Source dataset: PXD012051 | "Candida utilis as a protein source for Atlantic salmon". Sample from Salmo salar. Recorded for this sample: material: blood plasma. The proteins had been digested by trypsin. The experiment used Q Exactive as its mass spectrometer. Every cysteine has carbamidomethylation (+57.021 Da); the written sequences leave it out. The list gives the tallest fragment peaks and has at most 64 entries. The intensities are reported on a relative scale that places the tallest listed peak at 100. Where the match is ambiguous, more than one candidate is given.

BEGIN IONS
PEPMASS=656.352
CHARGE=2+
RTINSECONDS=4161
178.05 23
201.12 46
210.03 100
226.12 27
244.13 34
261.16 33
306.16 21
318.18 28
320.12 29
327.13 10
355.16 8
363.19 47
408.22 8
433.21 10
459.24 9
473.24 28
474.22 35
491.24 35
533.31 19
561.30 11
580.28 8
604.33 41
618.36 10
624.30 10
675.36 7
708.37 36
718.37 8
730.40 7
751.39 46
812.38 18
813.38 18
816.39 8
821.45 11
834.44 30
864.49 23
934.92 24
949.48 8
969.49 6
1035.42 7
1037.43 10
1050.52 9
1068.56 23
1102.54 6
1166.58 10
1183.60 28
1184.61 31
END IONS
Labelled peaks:
y3 +TDK: 363.19
y4 +Q: 491.24
y5 +I: 604.33
y6 +F: 751.39
y7 +L: 864.49
y9 +GF: 1068.56
y10 +N[+0.9840]: 1183.60
b2 +KN[+0.9840]: 244.13
b5 +GFL: 561.30
b6 +F: 708.37
b7 +I: 821.45
y4-18: 473.24
y4-17: 474.22
y10-17: 1166.58
b2-18: 226.12
a5: 533.31
internal FL: 261.16
internal GFL: 318.18
internal N[+0.9840]GF: 320.12
internal FLF: 408.22
internal N[+0.9840]GFL: 433.21
y10 isotope: 1184.61
Candidates, best first:
- KN[+0.9840]GFLFIQTDK [secure, 99%]
PTMs: deamidation on N2; Molecular formula: C61H94N14O18; Theoretical neutral mass: 1310.6871 Da; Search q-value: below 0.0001; Protein's organism: Salmo salar; Residues whose order the peaks leave open: G3-F4, T9-K11